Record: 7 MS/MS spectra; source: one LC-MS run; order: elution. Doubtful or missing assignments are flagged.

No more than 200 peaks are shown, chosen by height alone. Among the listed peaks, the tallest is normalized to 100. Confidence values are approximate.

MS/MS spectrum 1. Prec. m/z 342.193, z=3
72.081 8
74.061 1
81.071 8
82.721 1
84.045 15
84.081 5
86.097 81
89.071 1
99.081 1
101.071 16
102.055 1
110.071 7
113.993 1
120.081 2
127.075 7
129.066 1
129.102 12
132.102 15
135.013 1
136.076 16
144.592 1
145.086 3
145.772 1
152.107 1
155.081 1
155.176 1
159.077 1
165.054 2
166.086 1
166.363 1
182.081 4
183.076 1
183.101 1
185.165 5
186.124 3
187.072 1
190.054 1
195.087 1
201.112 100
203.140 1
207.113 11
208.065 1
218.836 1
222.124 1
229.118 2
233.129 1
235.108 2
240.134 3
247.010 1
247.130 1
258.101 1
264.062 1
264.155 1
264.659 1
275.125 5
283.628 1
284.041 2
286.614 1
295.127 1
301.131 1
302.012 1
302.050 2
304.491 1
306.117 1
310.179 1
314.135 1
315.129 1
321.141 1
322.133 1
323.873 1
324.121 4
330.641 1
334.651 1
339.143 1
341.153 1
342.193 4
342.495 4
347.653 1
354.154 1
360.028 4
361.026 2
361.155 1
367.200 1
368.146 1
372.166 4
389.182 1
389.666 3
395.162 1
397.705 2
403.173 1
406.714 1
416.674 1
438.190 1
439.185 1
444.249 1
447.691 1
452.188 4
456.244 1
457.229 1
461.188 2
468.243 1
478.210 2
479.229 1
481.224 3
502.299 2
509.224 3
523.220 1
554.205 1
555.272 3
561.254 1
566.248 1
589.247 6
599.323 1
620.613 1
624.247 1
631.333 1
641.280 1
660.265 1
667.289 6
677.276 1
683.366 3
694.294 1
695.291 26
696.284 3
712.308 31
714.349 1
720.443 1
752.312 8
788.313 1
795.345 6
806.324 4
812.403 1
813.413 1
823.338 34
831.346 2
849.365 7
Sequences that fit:
* LVEKSTGKY | 0.99
Assignments: immonium V = 72.081; immonium E-H2O = 84.045; immonium K-NH3 = 84.081; immonium L/I = 86.097; immonium E = 102.055; immonium Y = 136.076; y1+ = 182.081; a2+ = 185.165; y2+ = 310.179; prec+++ = 342.193; y3+ = 367.200; y7-H2O++ = 397.705; y7++ = 406.714; y8++ = 456.244; y4+ = 468.243; y5+ = 555.272; y6+ = 683.366; y7+ = 812.403; y7+ M+1 = 813.413

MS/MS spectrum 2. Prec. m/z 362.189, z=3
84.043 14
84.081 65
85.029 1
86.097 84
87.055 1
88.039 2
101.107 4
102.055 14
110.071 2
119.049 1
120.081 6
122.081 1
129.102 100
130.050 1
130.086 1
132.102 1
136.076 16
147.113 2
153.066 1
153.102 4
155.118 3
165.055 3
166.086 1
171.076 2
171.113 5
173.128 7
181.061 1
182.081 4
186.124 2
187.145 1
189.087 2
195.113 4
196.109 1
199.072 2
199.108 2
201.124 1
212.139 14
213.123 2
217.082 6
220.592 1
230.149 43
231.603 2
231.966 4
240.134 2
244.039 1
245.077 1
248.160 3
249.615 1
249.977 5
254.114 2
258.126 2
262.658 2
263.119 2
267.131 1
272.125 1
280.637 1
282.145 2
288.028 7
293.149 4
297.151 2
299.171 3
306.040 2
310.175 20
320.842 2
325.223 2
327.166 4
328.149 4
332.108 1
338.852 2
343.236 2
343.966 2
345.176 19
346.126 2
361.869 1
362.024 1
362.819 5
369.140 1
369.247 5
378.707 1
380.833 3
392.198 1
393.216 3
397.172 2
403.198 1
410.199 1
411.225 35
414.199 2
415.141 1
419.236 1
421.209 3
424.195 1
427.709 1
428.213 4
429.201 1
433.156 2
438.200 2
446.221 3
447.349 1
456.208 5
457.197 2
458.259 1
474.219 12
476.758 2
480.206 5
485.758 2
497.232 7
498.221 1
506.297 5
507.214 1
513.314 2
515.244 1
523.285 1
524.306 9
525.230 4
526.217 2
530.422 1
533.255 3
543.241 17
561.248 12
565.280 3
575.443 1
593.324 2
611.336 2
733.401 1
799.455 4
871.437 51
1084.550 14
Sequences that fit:
* KTDESLTKY | 0.99
Assignments: immonium K-NH3 = 84.081; immonium L/I = 86.097; immonium D = 88.039; a1+ = 101.107; immonium E = 102.055; immonium Y = 136.076; internal SL-CO = 173.128; y1+ = 182.081; internal TD-CO = 189.087; internal TD-H2O = 199.072; internal SL = 201.124; b2-H2O+ = 212.139; b2-NH3+ = 213.123; internal TD = 217.082; b2+ = 230.149; internal DE = 245.077; y4++ = 262.658; b5-H2O++ = 272.125; y2-NH3+ = 293.149; y2+ = 310.175; internal LTK-H2O = 325.223; b3-H2O+ = 327.166; b3-NH3+ = 328.149; internal DES = 332.108; internal LTK = 343.236; b3+ = 345.176; internal TDE = 346.126; y3-H2O+ = 393.216; y3+ = 411.225; y7++ = 428.213; internal TDES = 433.156; a4+ = 446.221; b4-H2O+ = 456.208; b4-NH3+ = 457.197; b4+ = 474.219; y4-H2O+ = 506.297; y4+ = 524.306; a5+ = 533.255; b5-H2O+ = 543.241; b5+ = 561.248; y5-H2O+ = 593.324; y5+ = 611.336; prec+ = 1084.550

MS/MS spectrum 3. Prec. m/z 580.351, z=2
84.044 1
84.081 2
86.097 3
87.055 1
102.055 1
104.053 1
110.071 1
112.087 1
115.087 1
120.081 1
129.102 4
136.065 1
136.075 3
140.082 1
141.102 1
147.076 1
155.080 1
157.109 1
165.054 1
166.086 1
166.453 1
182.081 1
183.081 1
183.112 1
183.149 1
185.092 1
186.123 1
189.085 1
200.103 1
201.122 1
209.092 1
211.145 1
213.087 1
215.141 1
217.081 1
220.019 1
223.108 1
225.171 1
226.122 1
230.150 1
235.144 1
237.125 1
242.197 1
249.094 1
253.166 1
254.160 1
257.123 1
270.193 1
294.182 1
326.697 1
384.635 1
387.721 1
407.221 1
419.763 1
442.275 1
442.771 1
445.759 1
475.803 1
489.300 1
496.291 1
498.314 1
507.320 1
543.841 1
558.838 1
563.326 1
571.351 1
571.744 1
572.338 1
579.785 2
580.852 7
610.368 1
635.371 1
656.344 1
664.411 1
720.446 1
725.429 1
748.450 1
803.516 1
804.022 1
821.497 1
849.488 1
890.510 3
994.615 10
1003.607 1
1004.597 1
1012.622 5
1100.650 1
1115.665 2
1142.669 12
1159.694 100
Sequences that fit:
* RLPERITKF | 0.80
* RLPERLTKF | 0.10
Leucine and isoleucine cannot be told apart here.
Assignments, assuming the first: immonium E-H2O = 84.044; immonium K-NH3 = 84.081; immonium L/I = 86.097; immonium E = 102.055; immonium R-NH3 = 112.087; immonium F = 120.081; y1+ = 166.086; a2+ = 242.197; b2-NH3+ = 253.166; b2+ = 270.193; y2+ = 294.182; b5++ = 326.697; y7++ = 445.759; b8-NH3++ = 489.300; b4+ = 496.291; prec-H2O++ = 571.351; b5-NH3+ = 635.371; y5+ = 664.411; b6-NH3+ = 748.450; b7-NH3+ = 849.488; y7+ = 890.510; b8+ = 994.615; y8+ = 1003.607; prec+ = 1159.694

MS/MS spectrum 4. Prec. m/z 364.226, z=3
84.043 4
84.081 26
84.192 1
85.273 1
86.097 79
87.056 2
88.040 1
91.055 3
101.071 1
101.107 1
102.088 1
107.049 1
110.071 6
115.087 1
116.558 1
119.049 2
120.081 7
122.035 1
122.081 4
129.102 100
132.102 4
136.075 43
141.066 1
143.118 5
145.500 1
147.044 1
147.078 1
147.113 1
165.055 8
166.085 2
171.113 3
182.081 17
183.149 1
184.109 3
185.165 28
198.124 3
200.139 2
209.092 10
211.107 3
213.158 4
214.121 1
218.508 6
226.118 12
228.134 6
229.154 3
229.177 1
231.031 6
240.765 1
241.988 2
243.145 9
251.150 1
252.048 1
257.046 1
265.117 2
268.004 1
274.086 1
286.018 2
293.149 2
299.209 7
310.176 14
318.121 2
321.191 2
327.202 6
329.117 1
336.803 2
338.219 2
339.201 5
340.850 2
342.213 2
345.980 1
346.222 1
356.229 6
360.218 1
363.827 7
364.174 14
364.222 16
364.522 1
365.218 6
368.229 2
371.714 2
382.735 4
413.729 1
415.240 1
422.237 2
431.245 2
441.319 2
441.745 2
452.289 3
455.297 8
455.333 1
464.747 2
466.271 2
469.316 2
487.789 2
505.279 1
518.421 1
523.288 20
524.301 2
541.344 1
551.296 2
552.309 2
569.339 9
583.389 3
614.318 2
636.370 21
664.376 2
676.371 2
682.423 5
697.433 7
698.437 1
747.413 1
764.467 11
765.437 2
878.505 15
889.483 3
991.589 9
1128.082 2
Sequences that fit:
* VLNKLGGVKY | 0.99
Assignments: immonium K-NH3 = 84.081; immonium L/I = 86.097; immonium N = 87.056; immonium K = 101.107; immonium Y = 136.075; internal LG-CO = 143.118; y2-NH3++ = 147.078; internal LG = 171.113; y1+ = 182.081; a2+ = 185.165; internal LN-CO = 200.139; b2+ = 213.158; internal LN = 228.134; internal NK = 243.145; y2-NH3+ = 293.149; a3+ = 299.209; y2+ = 310.176; b3+ = 327.202; internal GGVK = 342.213; internal LNK = 356.229; y7++ = 382.735; y8-NH3++ = 431.245; b4+ = 455.297; y4+ = 466.271; internal LNKL = 469.316; y9-NH3++ = 487.789; y5+ = 523.288; y6+ = 636.370; b7+ = 682.423; y7+ = 764.467; y8+ = 878.505; y9+ = 991.589

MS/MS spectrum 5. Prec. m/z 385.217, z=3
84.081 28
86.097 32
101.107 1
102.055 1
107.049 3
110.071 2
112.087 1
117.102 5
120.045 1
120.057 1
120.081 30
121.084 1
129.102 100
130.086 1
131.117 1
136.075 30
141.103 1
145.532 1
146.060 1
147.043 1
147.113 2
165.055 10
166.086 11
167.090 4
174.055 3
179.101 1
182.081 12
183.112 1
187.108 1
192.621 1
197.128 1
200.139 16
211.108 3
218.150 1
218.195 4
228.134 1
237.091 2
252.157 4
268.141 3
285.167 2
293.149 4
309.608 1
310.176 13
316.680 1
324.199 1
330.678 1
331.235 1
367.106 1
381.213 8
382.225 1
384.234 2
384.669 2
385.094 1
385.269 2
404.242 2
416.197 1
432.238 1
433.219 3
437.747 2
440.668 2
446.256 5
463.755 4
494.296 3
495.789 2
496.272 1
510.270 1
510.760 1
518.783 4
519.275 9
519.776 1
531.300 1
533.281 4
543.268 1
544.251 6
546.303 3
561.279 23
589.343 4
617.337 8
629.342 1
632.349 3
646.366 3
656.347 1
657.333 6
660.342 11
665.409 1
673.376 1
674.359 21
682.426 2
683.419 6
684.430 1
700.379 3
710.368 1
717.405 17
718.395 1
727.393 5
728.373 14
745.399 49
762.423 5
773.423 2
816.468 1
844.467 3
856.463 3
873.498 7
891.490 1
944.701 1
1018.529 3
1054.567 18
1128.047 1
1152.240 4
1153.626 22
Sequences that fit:
* VQRFEIAKY | 0.99
Assignments: immonium K-NH3 = 84.081; immonium L/I = 86.097; immonium K = 101.107; immonium E = 102.055; immonium R-NH3 = 112.087; immonium F = 120.081; immonium F M+1 = 121.084; immonium Y = 136.075; y1+ = 182.081; b3++ = 192.621; a2+ = 200.139; b2-NH3+ = 211.108; b2+ = 228.134; y2-NH3+ = 293.149; y2+ = 310.176; b5++ = 330.678; y3+ = 381.213; internal QRF = 432.238; internal RFE = 433.219; y7++ = 463.755; y4+ = 494.296; y8-H2O++ = 518.783; y8-NH3++ = 519.275; y8-NH3++ M+1 = 519.776; b4+ = 531.300; internal RFEI = 546.303; internal QRFE = 561.279; a5+ = 632.349; b5+ = 660.342; b6+ = 773.423; a7+ = 816.468; b7+ = 844.467; y8+ = 1054.567

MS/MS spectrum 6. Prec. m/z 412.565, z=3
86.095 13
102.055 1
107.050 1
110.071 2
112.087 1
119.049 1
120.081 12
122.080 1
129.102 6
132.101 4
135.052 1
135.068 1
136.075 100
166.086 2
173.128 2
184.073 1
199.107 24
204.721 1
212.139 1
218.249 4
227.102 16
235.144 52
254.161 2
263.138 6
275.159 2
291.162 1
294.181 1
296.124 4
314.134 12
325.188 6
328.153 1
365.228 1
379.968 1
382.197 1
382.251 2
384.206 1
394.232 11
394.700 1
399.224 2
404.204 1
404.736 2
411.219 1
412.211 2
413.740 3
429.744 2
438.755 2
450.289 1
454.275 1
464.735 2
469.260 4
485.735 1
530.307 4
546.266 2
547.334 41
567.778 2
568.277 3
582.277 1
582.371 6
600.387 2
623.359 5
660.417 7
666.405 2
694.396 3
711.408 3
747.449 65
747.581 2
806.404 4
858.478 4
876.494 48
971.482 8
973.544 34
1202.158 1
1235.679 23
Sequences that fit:
* VYPESIPRKF | 0.99
Assignments: immonium L/I = 86.095; immonium E = 102.055; immonium R-NH3 = 112.087; immonium F = 120.081; immonium Y = 136.075; y1+ = 166.086; internal PE-CO = 199.107; internal PE = 227.102; a2+ = 235.144; internal PR = 254.161; b2+ = 263.138; y2+ = 294.181; internal PES-H2O = 296.124; internal PES = 314.134; y8+++ = 325.188; y7-H2O++ = 429.744; internal SIPR = 454.275; y4-NH3+ = 530.307; y4+ = 547.334; y5+ = 660.417; y6+ = 747.449; y7-H2O+ = 858.478; y7+ = 876.494; y8+ = 973.544; prec+ = 1235.679

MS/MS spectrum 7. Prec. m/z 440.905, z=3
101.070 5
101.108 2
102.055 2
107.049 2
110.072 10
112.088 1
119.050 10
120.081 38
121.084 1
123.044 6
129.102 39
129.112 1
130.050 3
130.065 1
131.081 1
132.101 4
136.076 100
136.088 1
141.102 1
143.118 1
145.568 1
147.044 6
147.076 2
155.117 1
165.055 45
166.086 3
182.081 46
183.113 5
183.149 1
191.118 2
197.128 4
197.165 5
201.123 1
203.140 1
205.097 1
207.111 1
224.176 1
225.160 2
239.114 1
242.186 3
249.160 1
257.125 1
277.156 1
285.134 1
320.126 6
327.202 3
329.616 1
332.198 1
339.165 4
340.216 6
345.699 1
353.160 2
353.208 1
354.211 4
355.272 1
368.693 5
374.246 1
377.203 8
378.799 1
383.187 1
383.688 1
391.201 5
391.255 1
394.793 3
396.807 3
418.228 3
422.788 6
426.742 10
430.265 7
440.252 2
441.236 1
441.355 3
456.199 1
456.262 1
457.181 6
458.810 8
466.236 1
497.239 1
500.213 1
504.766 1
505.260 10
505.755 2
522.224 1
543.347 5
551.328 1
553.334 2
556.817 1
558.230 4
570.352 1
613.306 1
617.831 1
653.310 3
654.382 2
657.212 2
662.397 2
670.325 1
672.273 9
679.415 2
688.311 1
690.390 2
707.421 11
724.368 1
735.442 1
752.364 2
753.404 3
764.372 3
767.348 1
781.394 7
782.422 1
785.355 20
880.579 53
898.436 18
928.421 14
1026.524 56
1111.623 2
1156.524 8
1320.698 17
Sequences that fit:
* KLINTHFGDLY | 0.99
Assignments: a1+ = 101.108; immonium H = 110.072; immonium F = 120.081; immonium F M+1 = 121.084; immonium Y = 136.076; y1+ = 182.081; internal FG = 205.097; b2-H2O+ = 224.176; b2-NH3+ = 225.160; internal TH = 239.114; b2+ = 242.186; y2-H2O+ = 277.156; internal HF = 285.134; internal FGD = 320.126; b6-NH3++ = 345.699; b6++ = 354.211; b3+ = 355.272; b8++ = 456.262; internal HFGD = 457.181; b9-H2O++ = 504.766; b9-NH3++ = 505.260; b5-NH3+ = 553.334; b5+ = 570.352; b6-NH3+ = 690.390; b6+ = 707.421; b9+ = 1026.524; prec+ = 1320.698

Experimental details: The sample under study is from Homo sapiens. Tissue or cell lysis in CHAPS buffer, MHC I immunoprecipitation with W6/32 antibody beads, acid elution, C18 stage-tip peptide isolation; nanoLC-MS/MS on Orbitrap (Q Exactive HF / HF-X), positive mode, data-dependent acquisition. Sample conditions: extract: MHC class I immunoprecipitated peptides. No enzymatic digestion preceded the measurement of these peptides.